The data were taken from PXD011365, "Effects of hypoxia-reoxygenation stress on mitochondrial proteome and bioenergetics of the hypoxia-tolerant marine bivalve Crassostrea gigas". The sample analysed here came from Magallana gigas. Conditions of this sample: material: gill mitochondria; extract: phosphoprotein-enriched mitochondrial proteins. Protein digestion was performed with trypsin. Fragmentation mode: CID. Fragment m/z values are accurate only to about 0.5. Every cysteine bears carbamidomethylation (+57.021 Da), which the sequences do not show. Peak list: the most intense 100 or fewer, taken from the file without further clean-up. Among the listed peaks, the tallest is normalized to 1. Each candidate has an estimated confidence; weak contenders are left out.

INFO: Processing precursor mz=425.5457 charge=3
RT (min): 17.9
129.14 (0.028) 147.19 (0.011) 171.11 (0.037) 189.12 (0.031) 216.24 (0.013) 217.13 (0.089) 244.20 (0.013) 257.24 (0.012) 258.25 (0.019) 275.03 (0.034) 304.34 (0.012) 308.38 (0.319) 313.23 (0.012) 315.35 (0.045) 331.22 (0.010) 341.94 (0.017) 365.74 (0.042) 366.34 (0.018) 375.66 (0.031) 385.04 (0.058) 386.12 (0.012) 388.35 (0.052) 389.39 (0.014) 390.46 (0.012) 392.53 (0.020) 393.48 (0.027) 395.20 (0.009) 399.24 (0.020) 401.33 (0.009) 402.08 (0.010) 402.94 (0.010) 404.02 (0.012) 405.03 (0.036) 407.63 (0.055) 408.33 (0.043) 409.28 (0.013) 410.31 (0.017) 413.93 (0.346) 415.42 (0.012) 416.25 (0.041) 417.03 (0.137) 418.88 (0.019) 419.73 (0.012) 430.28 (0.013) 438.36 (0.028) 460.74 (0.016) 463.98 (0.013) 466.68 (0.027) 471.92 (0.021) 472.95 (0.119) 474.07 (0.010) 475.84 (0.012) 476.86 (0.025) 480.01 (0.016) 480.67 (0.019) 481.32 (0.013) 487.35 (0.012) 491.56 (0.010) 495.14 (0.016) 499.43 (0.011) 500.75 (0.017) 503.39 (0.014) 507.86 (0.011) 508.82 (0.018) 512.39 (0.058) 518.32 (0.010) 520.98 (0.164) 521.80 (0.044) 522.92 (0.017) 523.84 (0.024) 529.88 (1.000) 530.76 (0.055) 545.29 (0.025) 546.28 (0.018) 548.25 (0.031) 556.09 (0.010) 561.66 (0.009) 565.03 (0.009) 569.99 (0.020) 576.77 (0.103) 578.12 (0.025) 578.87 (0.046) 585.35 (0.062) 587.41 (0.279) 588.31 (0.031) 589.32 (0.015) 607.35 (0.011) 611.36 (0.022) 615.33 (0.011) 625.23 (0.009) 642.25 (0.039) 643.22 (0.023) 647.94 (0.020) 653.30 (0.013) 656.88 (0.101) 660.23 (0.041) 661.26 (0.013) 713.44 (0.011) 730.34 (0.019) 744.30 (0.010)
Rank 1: TDNTLDGKDAPK
Match confidence: 99%
Mods: none; Precursor mass error: +0.2 ppm; Backbone bonds with an ion: 6 of 11; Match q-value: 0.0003; Protein: Mitochondria-eating protein C-terminal domain-containing protein (A0A8W8KIX6); Order not shown by the fragments: T4-L5, G7-D9, A10-K12
What each peak is:
529.88  y10^2
308.38  y6^2
587.41  y11^2
520.98  y10-H2O^2
472.95  y9^2
217.13  b2
315.35  y3
365.74  y7^2
660.23  b6
189.12  a2
129.14  y1-H2O
545.29  b5
661.26  b6+i